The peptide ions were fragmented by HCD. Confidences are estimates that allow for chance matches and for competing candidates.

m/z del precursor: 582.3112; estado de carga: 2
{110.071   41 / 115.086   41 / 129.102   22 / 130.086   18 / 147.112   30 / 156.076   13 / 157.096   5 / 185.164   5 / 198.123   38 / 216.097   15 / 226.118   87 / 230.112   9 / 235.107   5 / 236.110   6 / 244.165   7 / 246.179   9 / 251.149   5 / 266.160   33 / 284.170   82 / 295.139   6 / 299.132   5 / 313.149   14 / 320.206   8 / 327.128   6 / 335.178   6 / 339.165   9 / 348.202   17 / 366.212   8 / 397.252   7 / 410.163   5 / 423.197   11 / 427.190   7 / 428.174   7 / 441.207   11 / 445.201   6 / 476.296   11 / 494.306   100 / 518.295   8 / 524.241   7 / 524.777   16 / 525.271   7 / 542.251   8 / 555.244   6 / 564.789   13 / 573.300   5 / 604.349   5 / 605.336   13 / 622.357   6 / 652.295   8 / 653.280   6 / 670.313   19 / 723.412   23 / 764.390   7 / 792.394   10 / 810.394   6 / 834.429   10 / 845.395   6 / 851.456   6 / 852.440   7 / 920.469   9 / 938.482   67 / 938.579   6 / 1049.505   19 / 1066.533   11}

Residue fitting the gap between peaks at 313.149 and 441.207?
With a residue mass of 128.059, glutamine (Q) matches the gap of 128.058.

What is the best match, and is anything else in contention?
* PQSQTQPLHK, 99%

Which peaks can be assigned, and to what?
110.071 imm H, 129.102 y1-H2O, 130.086 y1-NH3, 147.112 y1, 198.123 a2, 216.097 int QS, 226.118 b2, 230.112 int QT, 251.149 int LH, 266.160 y2-H2O, 284.170 y2, 295.139 b3-H2O, 313.149 b3, 348.202 int PLH, 397.252 y3, 423.197 b4-H2O, 441.207 b4, 445.201 int QSQT, 476.296 y4-H2O, 494.306 y4, 524.241 b5-H2O, 524.777 y9-H2O 2+, 525.271 y9-NH3 2+, 542.251 b5, 573.300 precursor-H2O 2+, 605.336 y5-NH3, 652.295 b6-H2O, 653.280 b6-NH3, 670.313 b6, 723.412 y6

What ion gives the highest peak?
That's y4 at m/z 494.306, in other words the last 4 residues (PLHK), charge 1+.

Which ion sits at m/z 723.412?
At m/z 723.412: y6, corresponding to the last 6 residues (TQPLHK), charge 1+.